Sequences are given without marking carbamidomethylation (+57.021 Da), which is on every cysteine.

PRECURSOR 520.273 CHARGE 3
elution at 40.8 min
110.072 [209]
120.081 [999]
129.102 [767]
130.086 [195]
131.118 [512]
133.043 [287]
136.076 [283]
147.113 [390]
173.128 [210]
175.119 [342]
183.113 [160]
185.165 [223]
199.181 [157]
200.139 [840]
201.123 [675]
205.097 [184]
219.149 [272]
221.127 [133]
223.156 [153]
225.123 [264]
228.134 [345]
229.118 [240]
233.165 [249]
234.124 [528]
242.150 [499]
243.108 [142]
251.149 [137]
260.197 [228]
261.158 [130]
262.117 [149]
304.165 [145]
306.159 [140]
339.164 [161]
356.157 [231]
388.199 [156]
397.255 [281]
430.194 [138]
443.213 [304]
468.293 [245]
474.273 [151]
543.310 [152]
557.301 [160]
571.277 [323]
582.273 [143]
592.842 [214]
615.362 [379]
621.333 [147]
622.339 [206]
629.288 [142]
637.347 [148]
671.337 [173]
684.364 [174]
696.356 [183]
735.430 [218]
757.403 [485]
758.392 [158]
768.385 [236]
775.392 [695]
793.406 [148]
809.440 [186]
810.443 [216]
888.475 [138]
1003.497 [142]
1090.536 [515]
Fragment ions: 120.081 [Imm-F]; 129.102 [y1-H2O]; 775.392 [y6]; 1090.536 [y9]; 242.150 [b2]; 147.113 [y1]; 615.362 [y5]; 133.043 [Imm-C(cam)]; 397.255 [y3]; 225.123 [b2-NH3]; 468.293 [y4]; 260.197 [y2]; 110.072 [Imm-H]; 130.086 [y1-NH3]; 671.337 [b6]; 339.164 [b3-NH3]; 388.199 [y6++]; 1003.497 [y8]; 888.475 [y7]; 430.194 [int. NISD]
Interpretation: LQNISDICFAHIK 0.99
Calculated monoisotopic mass: 1557.7973 Da; Explained intensity: 39%; Backbone bonds with an ion: 10 of 12; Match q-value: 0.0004; From protein: Uncharacterized protein (PSYICH_LOCUS10808, A0A9P0GJ84); Residues: 351-363; Organism: Psylliodes chrysocephalus

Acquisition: Sampled organism(s): Psylliodes chrysocephalus. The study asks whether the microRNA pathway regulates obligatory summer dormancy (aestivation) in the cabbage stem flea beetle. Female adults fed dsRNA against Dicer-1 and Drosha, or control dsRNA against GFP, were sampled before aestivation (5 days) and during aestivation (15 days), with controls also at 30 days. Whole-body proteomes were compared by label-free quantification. Experimental condition: material: whole body, adult females (pool of 4). Digestion protease: trypsin. The mass spectrometer used was Q Exactive, with HCD as the fragmentation method.